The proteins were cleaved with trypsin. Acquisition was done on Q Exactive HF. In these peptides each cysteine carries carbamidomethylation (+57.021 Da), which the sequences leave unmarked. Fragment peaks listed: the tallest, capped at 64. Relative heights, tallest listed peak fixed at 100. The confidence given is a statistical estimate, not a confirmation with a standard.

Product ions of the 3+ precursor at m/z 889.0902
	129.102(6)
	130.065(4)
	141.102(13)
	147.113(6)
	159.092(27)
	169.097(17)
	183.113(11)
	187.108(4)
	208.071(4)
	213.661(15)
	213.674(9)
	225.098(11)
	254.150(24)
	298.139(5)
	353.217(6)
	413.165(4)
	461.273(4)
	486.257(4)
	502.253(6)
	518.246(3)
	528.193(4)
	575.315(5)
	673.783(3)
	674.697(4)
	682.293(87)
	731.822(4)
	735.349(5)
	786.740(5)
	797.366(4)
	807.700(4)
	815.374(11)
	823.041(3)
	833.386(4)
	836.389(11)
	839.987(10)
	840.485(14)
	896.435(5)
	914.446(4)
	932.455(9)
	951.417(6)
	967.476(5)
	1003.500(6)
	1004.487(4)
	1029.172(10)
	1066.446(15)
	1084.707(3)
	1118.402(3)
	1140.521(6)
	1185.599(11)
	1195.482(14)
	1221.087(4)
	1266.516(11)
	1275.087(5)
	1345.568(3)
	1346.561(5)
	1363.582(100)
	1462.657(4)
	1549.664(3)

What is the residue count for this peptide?
The peptide has 25 residues.

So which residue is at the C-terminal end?
Lysine (K).

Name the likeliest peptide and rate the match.
VSTTEN[Deamidated]SLVALSVPAEDDTCNSQVK, 0.95

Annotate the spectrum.
129.102 (y1-H2O), 147.113 (y1), 169.097 (b2-H2O), 187.108 (b2), 298.139 (int(PAE)), 413.165 (int(PAED)), 461.273 (y4), 518.246 (b5), 528.193 (int(PAEDD)), 575.315 (y5), 673.783 (y12-NH3++), 682.293 (y12++), 731.822 (y13++), 735.349 (y6), 815.374 (b8-H2O), 833.386 (b8), 836.389 (y7), 914.446 (b9-H2O), 932.455 (b9), 951.417 (y8), 1003.500 (b10), 1066.446 (y9), 1185.599 (b12-H2O), 1195.482 (y10), 1266.516 (y11), 1275.087 (y24-NH3++), 1345.568 (y12-H2O), 1346.561 (y12-NH3), 1363.582 (y12), 1462.657 (y13), 1549.664 (y14)

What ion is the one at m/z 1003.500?
m/z 1003.500 represents b10, namely the first 10 residues (VSTTENSLVA), charge 1+.